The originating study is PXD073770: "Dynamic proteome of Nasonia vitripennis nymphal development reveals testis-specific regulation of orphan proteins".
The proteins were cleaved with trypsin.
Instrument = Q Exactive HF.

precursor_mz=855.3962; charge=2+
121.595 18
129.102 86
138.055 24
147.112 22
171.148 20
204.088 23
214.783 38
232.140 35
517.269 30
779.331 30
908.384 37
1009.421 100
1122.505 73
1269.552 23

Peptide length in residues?
15 residues.

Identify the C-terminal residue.
Arginine [R].

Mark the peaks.
a2+ at 171.15 | y2+ at 232.14 | y5+ at 517.27 | y7+ at 779.33 | y8+ at 908.38 | y9+ at 1009.42 | y10+ at 1122.51 | y11+ at 1269.55

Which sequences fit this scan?
#1 VVNQM(+15.99)LTEM(+15.99)DGVEGR: confident

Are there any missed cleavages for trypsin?
No, none.

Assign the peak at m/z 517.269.
m/z 517.269 = y5+; the last 5 residues (GVEGR), charge 1+.